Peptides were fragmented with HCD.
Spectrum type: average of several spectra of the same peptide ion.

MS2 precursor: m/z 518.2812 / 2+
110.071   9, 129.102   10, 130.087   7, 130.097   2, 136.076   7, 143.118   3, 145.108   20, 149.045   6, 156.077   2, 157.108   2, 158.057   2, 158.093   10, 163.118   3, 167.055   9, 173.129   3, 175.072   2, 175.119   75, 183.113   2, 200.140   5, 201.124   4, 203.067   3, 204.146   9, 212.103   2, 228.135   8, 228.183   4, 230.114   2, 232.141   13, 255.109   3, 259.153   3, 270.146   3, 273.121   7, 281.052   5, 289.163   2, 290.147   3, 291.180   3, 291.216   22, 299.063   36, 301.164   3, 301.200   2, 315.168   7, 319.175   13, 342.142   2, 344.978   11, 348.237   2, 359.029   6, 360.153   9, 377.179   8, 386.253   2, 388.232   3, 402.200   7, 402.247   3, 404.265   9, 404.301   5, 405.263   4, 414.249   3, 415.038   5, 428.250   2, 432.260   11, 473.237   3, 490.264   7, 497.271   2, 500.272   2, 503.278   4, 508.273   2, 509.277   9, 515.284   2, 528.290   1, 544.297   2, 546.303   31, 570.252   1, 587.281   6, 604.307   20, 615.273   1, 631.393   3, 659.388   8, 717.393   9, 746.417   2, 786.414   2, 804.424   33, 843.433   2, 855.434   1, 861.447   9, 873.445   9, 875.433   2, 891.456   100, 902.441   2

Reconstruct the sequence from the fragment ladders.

Neutral mass 1034.548 Da (precursor m/z 518.2812, 2+).

y fragments, read from the C-terminus, starting with one water and one proton (19.018):
y1 175.119: +156.101 = R
y2 290.147: +115.028 = D
y3 377.179: +87.032 = S
y4 490.264: +113.085 = L/I
y5 604.307: +114.043 = N
y6 717.393: +113.086 = L/I
y7 804.424: +87.031 = S
Intact peptide (MH+) less the final y ion: 231.13 = S with the terminal +144.10

b ladder from the N-terminus, baseline proton = 1.007:
b1 232.141: +231.134 = S with the terminal +144.10
b2 319.175: +87.034 = S
b3 432.260: +113.085 = L/I
b4 546.303: +114.043 = N
b5 659.388: +113.085 = L/I
b6 746.417: +87.029 = S
b7 861.447: +115.030 = D
(MH+ - H2O) less the final b ion: 156.10 = R

[+144.1021]-SSINISDR is the matched peptide, and its calculated mass is 1034.548 Da. Caveat: nothing in these steps tells L from I.

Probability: 99%
Assigned peaks: 145.108 is cleaved tag; 157.108 is y1-H2O; 158.093 is y1-NH3; 173.129 is internal-SI-CO; 175.072 is internal-SD-CO; 175.119 is y1; 183.113 is internal-SI-H2O; 200.140 is internal-IN-CO; 201.124 is internal-SI; 203.067 is internal-SD; 204.146 is a1; 228.135 is internal-IN; 232.141 is b1; 273.121 is y2-NH3; 290.147 is y2; 291.180 is a2; 301.164 is b2-H2O; 315.168 is internal-SIN; 319.175 is b2; 360.153 is y3-NH3; 377.179 is y3; 404.265 is a3; 405.263 is a3+i; 414.249 is b3-H2O; 428.250 is internal-SINI; 432.260 is b3; 473.237 is y4-NH3; 490.264 is y4; 509.277 is p-H2O²⁺; 528.290 is b4-H2O; 546.303 is b4; 587.281 is y5-NH3; 604.307 is y5; 631.393 is a5; 659.388 is b5; 717.393 is y6; 746.417 is b6; 786.414 is y7-H2O; 804.424 is y7; 843.433 is b7-H2O; 861.447 is b7